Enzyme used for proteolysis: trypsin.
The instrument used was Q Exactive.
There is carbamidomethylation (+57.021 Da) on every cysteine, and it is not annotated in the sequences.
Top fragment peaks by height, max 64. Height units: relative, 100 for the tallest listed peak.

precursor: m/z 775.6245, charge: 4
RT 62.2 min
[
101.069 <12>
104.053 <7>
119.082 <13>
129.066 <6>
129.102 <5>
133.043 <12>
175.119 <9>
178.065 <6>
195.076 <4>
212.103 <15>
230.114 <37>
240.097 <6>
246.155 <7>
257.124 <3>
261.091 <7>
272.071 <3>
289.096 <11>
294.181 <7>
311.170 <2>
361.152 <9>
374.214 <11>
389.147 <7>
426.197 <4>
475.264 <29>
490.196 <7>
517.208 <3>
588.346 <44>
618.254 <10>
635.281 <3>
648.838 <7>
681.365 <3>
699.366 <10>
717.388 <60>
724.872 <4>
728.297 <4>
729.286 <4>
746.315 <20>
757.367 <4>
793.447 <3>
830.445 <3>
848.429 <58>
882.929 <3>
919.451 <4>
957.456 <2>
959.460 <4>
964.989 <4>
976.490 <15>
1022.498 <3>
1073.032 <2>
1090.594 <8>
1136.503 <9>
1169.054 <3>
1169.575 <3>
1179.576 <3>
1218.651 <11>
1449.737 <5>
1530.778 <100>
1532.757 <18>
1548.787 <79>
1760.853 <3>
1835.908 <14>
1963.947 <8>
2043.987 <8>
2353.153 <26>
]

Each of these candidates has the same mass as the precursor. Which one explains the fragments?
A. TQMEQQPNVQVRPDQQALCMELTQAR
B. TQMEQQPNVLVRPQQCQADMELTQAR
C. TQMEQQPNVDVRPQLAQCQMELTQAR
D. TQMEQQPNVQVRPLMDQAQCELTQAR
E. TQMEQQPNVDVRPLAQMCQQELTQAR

Chosen: C (TQMEQQPNVDVRPQLAQCQMELTQAR). Matched ions (b and y): 15 for A, 16 for B, 21 for C, 14 for D and 16 for E.

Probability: 0.99
Peak assignments:
| m/z | ion |
|---|---|
| 104.053 | M immonium |
| 133.043 | C(cam) immonium |
| 175.119 | y1 |
| 212.103 | b2-H2O |
| 230.114 | b2 |
| 246.155 | y2 |
| 257.124 | int(QQ) |
| 261.091 | int(ME) |
| 289.096 | int(QC) |
| 311.170 | int(PNV) |
| 361.152 | b3 |
| 374.214 | y3 |
| 389.147 | int(QME) |
| 426.197 | int(PNVD) |
| 475.264 | y4 |
| 490.196 | b4 |
| 517.208 | int(QMEQ) |
| 588.346 | y5 |
| 618.254 | b5 |
| 681.365 | int(PNVDVR) |
| 699.366 | y6-H2O |
| 717.388 | y6 |
| 728.297 | b6-H2O |
| 729.286 | b6-NH3 |
| 746.315 | b6 |
| 848.429 | y7 |
| 882.929 | b15++ |
| 957.456 | y24+++ |
| 959.460 | y8-NH3 |
| 964.989 | y16++ |
| 976.490 | y8 |
| 1022.498 | y17++ |
| 1136.503 | y9 |
| 1169.054 | y20-NH3++ |
| 1835.908 | b16 |
| 1963.947 | b17 |
| 2043.987 | y17 |